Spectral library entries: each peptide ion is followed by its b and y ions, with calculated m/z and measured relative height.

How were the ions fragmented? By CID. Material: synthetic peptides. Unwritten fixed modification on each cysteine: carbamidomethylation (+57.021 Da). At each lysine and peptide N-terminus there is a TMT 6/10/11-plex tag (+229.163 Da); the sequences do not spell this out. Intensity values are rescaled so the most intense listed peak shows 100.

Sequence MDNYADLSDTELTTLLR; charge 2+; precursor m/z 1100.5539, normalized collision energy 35
361.2107 4 b1
401.2871 2 y3
476.2376 34 b2
502.3347 2 y4
590.2806 12 b3
603.3824 5 y5
716.4665 15 y6
753.3439 12 b4
824.3810 18 b5
845.5091 3 y7
939.4080 100 b6
946.5568 61 y8
1052.4921 24 b7
1061.5837 9 y9
1139.5240 6 b8
1148.6157 20 y10
1254.5510 38 b9
1261.6998 76 y11
1355.5986 3 b10
1376.7268 12 y12
1447.7639 16 y13
1484.6412 9 b11
1597.7253 7 b12
1610.8271 9 y14
1698.7729 2 b13
1724.8701 23 y15
1839.8971 6 y16

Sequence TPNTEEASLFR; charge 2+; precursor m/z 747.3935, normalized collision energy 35
322.1874 2 y2
331.2179 27 b1
435.2714 1 y3
522.3035 3 y4
542.3136 4 b3
582.2882 2 y10(2+)
593.3406 29 y5
643.3613 6 b4
722.3832 17 y6
772.4039 15 b5
851.4258 4 y7
901.4465 22 b6
952.4734 7 y8
972.4836 7 b7
1059.5156 8 b8
1066.5164 4 y9
1163.5691 100 y10
1172.5996 8 b9
1319.6681 9 b10

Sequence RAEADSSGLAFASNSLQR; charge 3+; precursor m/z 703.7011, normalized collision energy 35
293.6791 3 b3(2+)
303.1775 2 y2
329.1977 2 b4(2+)
386.2713 31 b1
416.2616 3 y3
430.2272 2 b6(2+)
461.7407 1 y8(2+)
473.7432 3 b7(2+)
502.2539 25 b8(2+)
503.2936 7 y4
558.7960 58 b9(2+)
586.3510 2 b3
594.3145 100 b10(2+)
617.3365 10 y5
667.8488 58 b11(2+)
669.3441 9 y13(2+)
746.8833 9 b13(2+)
772.4151 4 b5
775.4057 39 y7
803.9048 7 b14(2+)
847.4208 5 b15(2+)
859.4471 1 b6
903.9628 7 b16(2+)
922.4741 36 y8
946.4791 1 b7
967.9921 10 b17(2+)
993.5112 21 y9
1003.5006 9 b8
1106.5953 1 y10
1116.5847 5 b9
1163.6167 1 y11
1187.6218 8 b10
1250.6488 1 y12
1337.6808 8 y13

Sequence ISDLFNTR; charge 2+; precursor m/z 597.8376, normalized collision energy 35
175.1190 2 y1
276.1666 2 y2
343.2543 10 b1
390.2096 2 y3
430.2863 5 b2
537.2780 3 y4
545.3132 97 b3
650.3621 100 y5
658.3973 18 b4
765.3890 4 y6
805.4657 18 b5
852.4210 23 y7
919.5087 13 b6
1020.5563 7 b7

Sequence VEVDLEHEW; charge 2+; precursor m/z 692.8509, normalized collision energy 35
458.2812 2 b2
471.1987 6 y3
526.2847 43 b7(2+)
557.3496 2 b3
590.8060 100 b8(2+)
600.2413 12 y4
672.3766 18 b4
713.3253 5 y5
785.4606 5 b5
914.5032 32 b6
1051.5621 7 b7
1056.4633 1 y8

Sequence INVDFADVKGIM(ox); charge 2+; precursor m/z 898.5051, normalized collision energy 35
343.2543 12 b1
457.2972 18 b2
556.3656 15 b3
670.3601 6 y10(2+)
671.3926 94 b4
693.4167 12 y4
727.3815 3 y11(2+)
730.9293 76 b9(2+)
759.4401 38 b10(2+)
792.4851 44 y5
815.9821 100 b11(2+)
818.4610 59 b5
889.4981 41 b6
907.5120 15 y6
978.5491 9 y7
1004.5250 91 b7
1103.5934 12 b8
1125.6176 38 y8
1240.6445 12 y9
1339.7129 6 y10
1453.7559 9 y11

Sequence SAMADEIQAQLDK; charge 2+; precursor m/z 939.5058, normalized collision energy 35
317.2022 7 b1
376.2757 66 y1
388.2393 14 b2
491.3027 17 y2
519.2798 21 b3
590.3170 16 b4
604.3867 20 y3
705.3439 100 b5
732.4453 18 y4
803.4824 36 y5
834.3865 54 b6
931.5410 6 y6
947.4705 20 b7
1044.6251 25 y7
1075.5292 33 b8
1146.5663 22 b9
1173.6677 61 y8
1274.6249 19 b10
1288.6946 20 y9
1359.7317 19 y10
1387.7089 13 b11
1490.7722 10 y11
1502.7358 64 b12
1561.8093 7 y12

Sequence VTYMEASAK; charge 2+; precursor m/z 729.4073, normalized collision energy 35
329.2386 36 b1
376.2757 32 y1
430.2863 28 b2
433.2362 1 y6(2+)
447.3128 24 y2
514.7678 2 y7(2+)
534.3448 39 y3
565.2917 13 y8(2+)
593.3496 51 b3
605.3820 65 y4
724.3901 4 b4
734.4246 9 y5
853.4327 65 b5
865.4651 49 y6
924.4698 31 b6
1011.5018 25 b7
1028.5284 31 y7
1082.5389 16 b8
1129.5760 100 y8

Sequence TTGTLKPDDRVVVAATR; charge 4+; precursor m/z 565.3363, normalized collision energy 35
418.2408 1 y4
436.2773 22 y8(2+)
493.7907 87 y9(2+)
515.2997 4 b10(3+)
517.3093 3 y5
530.8420 9 b6(2+)
548.3224 1 b11(3+)
599.8306 1 y11(2+)
614.3681 3 b13(3+)
616.3777 3 y6
636.8818 100 b8(2+)
643.3757 2 y16(3+)
661.7261 5 b15(3+)
694.3953 8 b9(2+)
695.4087 7 b16(3+)
703.4188 2 b5
715.4461 4 y7

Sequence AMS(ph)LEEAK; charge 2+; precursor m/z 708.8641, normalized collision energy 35
301.2073 20 b1
376.2757 48 y1
432.2478 36 b2
447.3128 67 y2
558.7641 7 y7(2+)
576.3555 54 y3
599.2462 5 b3
818.4821 100 y5
841.3728 30 b5
970.4154 31 b6
985.4805 15 y6
1041.4525 24 b7
1116.5210 6 y7

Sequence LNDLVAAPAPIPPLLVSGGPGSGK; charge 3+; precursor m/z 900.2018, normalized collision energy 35
376.2757 2 y1
433.2972 9 y2
520.3292 12 y3
572.3242 2 b3
674.4034 27 y5
685.4082 2 b4
697.9139 100 y13(2+)
731.4249 21 y6
784.4766 8 b5
788.4464 20 y7
802.9823 24 y15(2+)
855.5137 12 b6
875.4784 16 y8
887.0272 19 y17(2+)
922.5458 6 y18(2+)
926.5508 57 b7
958.0643 2 y19(2+)
974.5468 7 y9
1087.6309 2 y10
1094.6407 23 b9
1297.7677 1 y12
1304.7776 55 b11
1394.8204 13 y13
1604.9573 1 y15

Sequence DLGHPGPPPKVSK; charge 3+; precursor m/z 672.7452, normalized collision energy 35
326.6844 4 b4(2+)
345.1971 9 b1
375.2108 1 b5(2+)
376.2757 6 y1
403.7216 7 b6(2+)
452.2479 4 b7(2+)
458.2812 5 b2
460.3207 1 y4(2+)
463.3078 11 y2
500.7743 2 b8(2+)
508.8470 9 y5(2+)
515.3027 14 b3
549.3007 3 b9(2+)
557.3734 20 y6(2+)
562.3762 5 y3
605.8998 100 y7(2+)
634.4105 12 y8(2+)
652.3616 100 b4
682.9370 77 y9(2+)
727.9296 5 b10(2+)
749.4144 2 b5
751.4664 2 y10(2+)
777.4639 17 b11(2+)
779.9771 5 y11(2+)
806.4358 12 b6
820.9799 3 b12(2+)
836.5192 7 y12(2+)
903.4886 2 b7
919.6341 2 y4
1016.6868 8 y5
1113.7396 8 y6
1210.7924 4 y7
1364.8666 2 y9

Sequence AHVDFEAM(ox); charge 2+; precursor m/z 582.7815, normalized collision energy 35
166.0532 2 y1
237.0903 13 y2
326.6844 3 b4(2+)
366.1329 2 y3
400.2186 8 b5(2+)
438.2662 4 b2
464.7399 36 b6(2+)
500.2585 100 b7(2+)
513.2014 5 y4
537.3347 10 b3
628.2283 3 y5
652.3616 13 b4
727.2967 2 y6
799.4300 13 b5
928.4726 35 b6
999.5097 29 b7